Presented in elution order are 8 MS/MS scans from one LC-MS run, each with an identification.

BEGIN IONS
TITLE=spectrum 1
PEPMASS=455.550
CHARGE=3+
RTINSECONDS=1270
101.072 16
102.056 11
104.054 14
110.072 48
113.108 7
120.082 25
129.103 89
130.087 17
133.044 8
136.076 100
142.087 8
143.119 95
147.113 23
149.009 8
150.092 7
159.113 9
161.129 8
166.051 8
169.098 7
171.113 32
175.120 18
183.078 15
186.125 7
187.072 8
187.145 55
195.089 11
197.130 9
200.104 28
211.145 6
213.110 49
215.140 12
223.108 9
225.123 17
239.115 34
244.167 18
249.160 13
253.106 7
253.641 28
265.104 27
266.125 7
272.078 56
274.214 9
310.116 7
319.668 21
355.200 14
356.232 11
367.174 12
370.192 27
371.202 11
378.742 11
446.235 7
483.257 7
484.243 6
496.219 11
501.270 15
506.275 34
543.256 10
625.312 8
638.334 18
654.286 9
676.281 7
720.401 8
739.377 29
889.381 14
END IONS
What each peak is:
mz,ion
136.076,immonium Y
129.103,y1-H2O+
110.072,immonium H
200.104,b2+
147.113,y1+
130.087,y1-NH3+
101.072,immonium Q
183.078,b2-NH3+
889.381,y8+
104.054,immonium M
371.202,y3+
543.256,y5+
654.286,y6-NH3+
310.116,int. GDH
Proposed peptide: AQIYSMQGDHSK, good
Bond coverage: 5 of 11; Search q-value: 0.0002

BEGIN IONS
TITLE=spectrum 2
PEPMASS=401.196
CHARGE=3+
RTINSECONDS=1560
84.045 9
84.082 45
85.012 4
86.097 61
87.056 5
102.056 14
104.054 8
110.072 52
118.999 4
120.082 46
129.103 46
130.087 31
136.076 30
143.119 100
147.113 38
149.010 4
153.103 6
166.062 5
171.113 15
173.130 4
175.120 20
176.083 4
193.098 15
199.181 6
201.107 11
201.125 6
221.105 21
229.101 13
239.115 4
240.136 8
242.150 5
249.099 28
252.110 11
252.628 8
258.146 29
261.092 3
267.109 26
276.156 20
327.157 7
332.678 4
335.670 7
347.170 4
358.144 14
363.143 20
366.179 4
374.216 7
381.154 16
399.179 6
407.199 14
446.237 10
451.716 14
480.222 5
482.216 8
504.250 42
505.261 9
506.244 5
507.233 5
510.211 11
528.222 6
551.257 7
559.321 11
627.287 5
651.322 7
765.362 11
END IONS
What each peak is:
mz,ion
143.119,a2+
110.072,immonium H
129.103,y1-H2O+
120.082,immonium F
84.082,immonium K-NH3
504.250,y4+
147.113,y1+
130.087,y1-NH3+
258.146,y2-H2O+
249.099,int. EH-H2O
267.109,int. EH
276.156,y2+
363.143,int. EHN-H2O
381.154,int. EHN
171.113,b2+
451.716,y7++
407.199,y3+
358.144,int. PME
102.056,immonium E
229.101,int. PM
765.362,y6+
201.107,int. PM-CO
252.110,int. HN
84.045,immonium E-H2O
104.054,immonium M
252.628,y4++
651.322,y5+
551.257,b5+
153.103,b2-H2O+
528.222,int. EHNF
399.179,int. HNF
87.056,immonium N
480.222,int. VEHN
507.233,y8-H2O++
366.179,int. VEH
239.115,int. EH-CO
261.092,int. ME
Proposed peptide: AVEHNFPMEK, firm
Bond coverage: 8 of 9; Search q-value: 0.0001

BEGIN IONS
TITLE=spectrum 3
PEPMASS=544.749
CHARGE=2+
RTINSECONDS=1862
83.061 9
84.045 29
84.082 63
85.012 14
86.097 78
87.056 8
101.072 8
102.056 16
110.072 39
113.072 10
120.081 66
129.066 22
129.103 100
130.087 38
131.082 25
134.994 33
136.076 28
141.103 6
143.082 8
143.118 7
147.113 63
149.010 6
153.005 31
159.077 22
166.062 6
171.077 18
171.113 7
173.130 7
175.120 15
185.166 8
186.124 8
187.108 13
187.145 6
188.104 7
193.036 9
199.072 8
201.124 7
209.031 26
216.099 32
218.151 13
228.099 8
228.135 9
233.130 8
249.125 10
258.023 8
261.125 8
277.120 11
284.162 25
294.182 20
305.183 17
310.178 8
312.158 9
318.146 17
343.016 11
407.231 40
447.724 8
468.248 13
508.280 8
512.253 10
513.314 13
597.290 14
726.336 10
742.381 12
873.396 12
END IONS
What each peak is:
mz,ion
129.103,y1-H2O+
120.081,immonium F
147.113,y1+
84.082,immonium K-NH3
130.087,y1-NH3+
216.099,b2+
84.045,immonium E-H2O
136.076,immonium Y
305.183,y3+
102.056,immonium E
597.290,y5+
468.248,y4+
218.151,y2+
873.396,y7+
726.336,y6+
87.056,immonium N
199.072,b2-NH3+
201.124,y2-NH3+
188.104,a2+
Proposed peptide: TNFEEYSAK, firm
Bond coverage: 7 of 8; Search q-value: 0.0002

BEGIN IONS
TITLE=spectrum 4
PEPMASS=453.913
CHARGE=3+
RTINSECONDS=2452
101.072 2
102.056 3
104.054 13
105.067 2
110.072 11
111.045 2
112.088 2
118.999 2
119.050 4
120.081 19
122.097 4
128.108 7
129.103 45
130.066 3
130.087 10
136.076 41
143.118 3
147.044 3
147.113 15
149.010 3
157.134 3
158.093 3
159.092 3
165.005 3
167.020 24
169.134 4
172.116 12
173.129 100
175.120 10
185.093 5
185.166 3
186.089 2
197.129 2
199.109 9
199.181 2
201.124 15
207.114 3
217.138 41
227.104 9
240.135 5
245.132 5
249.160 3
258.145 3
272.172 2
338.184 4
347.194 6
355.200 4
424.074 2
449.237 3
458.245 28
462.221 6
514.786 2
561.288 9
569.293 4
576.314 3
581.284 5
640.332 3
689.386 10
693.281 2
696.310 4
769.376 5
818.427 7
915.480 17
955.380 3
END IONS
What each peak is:
mz,ion
173.129,a2+
129.103,y1-H2O+
217.138,int. IM-CO
458.245,y8++
915.480,y8+
147.113,y1+
201.124,b2+
104.054,immonium M
130.087,y1-NH3+
689.386,y6+
227.104,int. PE
199.109,int. PE-CO
561.288,y5+
818.427,y7+
347.194,y3+
462.221,y4+
245.132,int. IM
355.200,int. PEK
569.293,int. PEKVD
258.145,y2-H2O+
102.056,immonium E
640.332,int. PEKVDA
449.237,y8-H2O++
130.066,y2-NH3++
514.786,y9++
Proposed peptide: SIMLPEKVDAEK, firm
Bond coverage: 9 of 11; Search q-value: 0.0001

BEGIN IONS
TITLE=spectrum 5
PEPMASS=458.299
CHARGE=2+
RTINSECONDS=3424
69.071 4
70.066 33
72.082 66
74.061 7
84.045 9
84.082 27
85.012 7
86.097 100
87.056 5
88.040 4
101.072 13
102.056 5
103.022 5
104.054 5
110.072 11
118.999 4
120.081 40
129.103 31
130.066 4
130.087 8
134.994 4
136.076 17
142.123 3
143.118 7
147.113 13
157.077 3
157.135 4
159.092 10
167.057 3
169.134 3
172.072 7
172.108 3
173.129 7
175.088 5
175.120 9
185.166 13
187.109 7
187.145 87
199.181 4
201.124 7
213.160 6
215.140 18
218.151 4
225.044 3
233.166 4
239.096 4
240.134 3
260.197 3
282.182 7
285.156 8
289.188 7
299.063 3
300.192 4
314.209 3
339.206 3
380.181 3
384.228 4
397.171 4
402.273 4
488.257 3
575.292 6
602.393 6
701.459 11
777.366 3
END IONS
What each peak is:
mz,ion
86.097,immonium L/I
187.145,a2+
72.082,immonium V
129.103,y1-H2O+
84.082,immonium K-NH3
215.140,b2+
185.166,int. IV-CO
147.113,y1+
701.459,y7+
130.087,y1-NH3+
201.124,y2-NH3+
289.188,y3+
74.061,a1+
282.182,int. IVS-H2O
187.109,int. VS
213.160,int. IV
602.393,y6+
402.273,y4+
218.151,y2+
300.192,int. IVS
314.209,b3+
Proposed peptide: TIVSLLAAK, firm
Bond coverage: 6 of 8; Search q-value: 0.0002

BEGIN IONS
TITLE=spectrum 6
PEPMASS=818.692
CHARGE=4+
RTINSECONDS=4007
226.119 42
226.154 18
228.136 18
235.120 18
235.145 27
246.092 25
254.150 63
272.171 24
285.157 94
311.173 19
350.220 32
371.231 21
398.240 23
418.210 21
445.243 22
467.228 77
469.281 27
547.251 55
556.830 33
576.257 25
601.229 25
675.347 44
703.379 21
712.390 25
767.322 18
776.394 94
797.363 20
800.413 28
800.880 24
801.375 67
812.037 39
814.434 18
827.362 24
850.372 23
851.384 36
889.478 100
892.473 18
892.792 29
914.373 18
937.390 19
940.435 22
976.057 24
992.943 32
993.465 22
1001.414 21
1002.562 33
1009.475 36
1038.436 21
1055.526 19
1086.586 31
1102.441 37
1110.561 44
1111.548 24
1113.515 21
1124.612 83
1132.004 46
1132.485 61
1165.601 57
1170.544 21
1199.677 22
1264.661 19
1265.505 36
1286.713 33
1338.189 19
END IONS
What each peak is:
mz,ion
889.478,y8+
776.394,y7+
285.157,b3+
547.251,y5+
1110.561,y19++
675.347,y6+
1002.562,y9+
1286.713,b13+
469.281,b5+
398.240,b4+
445.243,y8++
418.210,y4+
1338.189,y24++
892.473,y24+++
814.434,precursor-NH3++++
Proposed peptide: GQVLAKPGSITPHTKYEAEVYILTKEEGGR, good
Bond coverage: 12 of 29; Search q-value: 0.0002

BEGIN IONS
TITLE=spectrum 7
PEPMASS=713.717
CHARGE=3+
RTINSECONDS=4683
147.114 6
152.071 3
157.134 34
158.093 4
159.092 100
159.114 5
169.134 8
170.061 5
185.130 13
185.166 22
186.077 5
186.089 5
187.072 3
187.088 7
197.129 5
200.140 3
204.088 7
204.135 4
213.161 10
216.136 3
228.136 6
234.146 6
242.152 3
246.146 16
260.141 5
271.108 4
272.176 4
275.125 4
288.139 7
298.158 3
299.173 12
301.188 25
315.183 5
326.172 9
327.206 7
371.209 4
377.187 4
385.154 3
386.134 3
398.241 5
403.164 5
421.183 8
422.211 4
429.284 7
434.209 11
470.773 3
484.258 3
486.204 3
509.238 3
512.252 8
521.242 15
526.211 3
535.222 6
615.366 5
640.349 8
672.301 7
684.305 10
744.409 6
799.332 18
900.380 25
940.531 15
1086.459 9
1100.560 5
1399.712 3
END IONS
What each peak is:
mz,ion
159.092,immonium W
301.188,y3+
185.166,a2+
940.531,y8+
299.173,int. LNA
213.161,b2+
326.172,int. PVE
512.252,int. PVEW
640.349,int. PVEWK
429.284,y4+
327.206,b3+
744.409,y6+
147.114,y1+
398.241,b4+
615.366,y5+
1100.560,y9+
403.164,int. ELC[Carbamidomethyl]
204.135,y2+
470.773,y8++
486.204,int. C[Carbamidomethyl]PVE
385.154,int. ELC[Carbamidomethyl]-H2O
1399.712,y12+
Proposed peptide: VLNALQTGELC[Carbamidomethyl]PVEWKPGK, firm
Bond coverage: 12 of 18; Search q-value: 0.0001

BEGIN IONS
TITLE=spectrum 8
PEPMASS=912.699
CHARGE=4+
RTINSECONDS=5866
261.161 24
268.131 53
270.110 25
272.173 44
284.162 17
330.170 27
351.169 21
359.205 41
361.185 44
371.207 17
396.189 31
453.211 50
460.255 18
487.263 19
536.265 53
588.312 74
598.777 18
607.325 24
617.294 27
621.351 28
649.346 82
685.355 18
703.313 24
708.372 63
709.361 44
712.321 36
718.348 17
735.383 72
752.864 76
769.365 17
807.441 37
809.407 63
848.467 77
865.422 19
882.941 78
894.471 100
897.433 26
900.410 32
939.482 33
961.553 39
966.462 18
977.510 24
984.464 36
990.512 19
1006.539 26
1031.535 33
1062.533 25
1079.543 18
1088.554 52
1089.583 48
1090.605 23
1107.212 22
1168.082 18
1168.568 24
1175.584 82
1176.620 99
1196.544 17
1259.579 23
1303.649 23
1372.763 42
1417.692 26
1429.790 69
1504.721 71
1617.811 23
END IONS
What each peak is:
mz,ion
894.471,y8+
649.346,int. PGPFHI
1175.584,y11+
882.941,y16++
752.864,y14++
1504.721,y14+
809.407,y15++
708.372,y6+
536.265,y10-NH3++
1088.554,y10+
361.185,y3+
807.441,y7+
939.482,y17++
1031.535,y9+
330.170,b3+
1417.692,y13+
270.110,int. PDG
607.325,y5+
1617.811,y15+
1303.649,y12+
865.422,b8+
460.255,y4+
1079.543,b10+
1168.082,y22++
Proposed peptide: TDLPGPFHITM[Oxidation]SPDGSTLFISNQSGHSVTFVDAR, firm
Bond coverage: 19 of 33; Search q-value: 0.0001

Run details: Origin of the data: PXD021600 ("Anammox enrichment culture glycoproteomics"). Species in the dataset: Candidatus Kuenenia stuttgartensis and Candidatus Brocadia sapporoensis. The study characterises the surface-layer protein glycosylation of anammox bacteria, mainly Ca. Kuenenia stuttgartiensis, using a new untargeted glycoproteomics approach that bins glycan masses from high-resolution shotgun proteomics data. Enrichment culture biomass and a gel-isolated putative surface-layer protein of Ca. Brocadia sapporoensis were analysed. Sample details: material: enrichment culture biomass. enzyme=trypsin. Acquired on Q Exactive with HCD.